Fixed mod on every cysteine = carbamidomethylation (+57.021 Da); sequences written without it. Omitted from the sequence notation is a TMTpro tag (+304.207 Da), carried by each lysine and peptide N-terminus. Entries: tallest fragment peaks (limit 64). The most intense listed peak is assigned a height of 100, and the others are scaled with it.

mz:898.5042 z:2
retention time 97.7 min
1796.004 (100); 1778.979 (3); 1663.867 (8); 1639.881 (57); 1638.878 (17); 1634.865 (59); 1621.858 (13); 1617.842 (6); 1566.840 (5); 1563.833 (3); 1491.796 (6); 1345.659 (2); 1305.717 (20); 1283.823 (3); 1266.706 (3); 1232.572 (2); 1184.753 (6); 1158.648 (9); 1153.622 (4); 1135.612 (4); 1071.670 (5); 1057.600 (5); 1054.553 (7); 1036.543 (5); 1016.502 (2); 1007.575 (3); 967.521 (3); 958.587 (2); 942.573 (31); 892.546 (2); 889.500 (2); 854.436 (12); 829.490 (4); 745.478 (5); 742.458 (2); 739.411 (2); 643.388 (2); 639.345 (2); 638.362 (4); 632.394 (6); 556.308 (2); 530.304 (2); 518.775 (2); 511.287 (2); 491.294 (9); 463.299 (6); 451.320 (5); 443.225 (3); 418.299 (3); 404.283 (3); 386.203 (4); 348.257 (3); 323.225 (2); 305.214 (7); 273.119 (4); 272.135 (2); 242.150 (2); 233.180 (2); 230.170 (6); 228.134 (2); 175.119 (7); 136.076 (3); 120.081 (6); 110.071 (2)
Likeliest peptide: WFTDLSVLQLNR (secure)
Formula: C77[13C]7H131N19[15N]2O22
Monoisotopic mass: 1794.9953 Da
Precursor mass error: -0.8 ppm
Share of listed intensity explained: 49%
Bond coverage: 9 of 11
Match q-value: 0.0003
Precursor neutral mass: 1794.994 Da
Order not shown by the fragments: Q9-N11
Fragment assignments:
m/z 175.119: y_1
m/z 530.304: y_4
m/z 643.388: y_5
m/z 742.458: y_6
m/z 829.490: y_7
m/z 942.573: y_8
m/z 1057.600: y_9
m/z 1158.648: y_10
m/z 1305.717: y_11
m/z 491.294: b_1
m/z 638.362: b_2
m/z 739.411: b_3
m/z 854.436: b_4
m/z 967.521: b_5
m/z 1054.553: b_6
m/z 1153.622: b_7
m/z 1266.706: b_8
m/z 272.135: y_2-17
m/z 1036.543: b_6-18
m/z 1135.612: b_7-18
m/z 463.299: a_1
m/z 889.500: precursor-18^2
m/z 1796.004: precursor
m/z 120.081: Imm-F
m/z 305.214: tag ion

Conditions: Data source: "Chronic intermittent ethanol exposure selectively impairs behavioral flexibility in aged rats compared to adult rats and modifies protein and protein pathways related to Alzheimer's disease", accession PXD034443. Species: Rattus norvegicus. Conditions of this sample: material: hippocampus; time: young adult (8 weeks old at start); tmt mix: ethanol gavage and water gavage rats; fraction: 20. Protease: trypsin. The measurements were made on Q Exactive HF.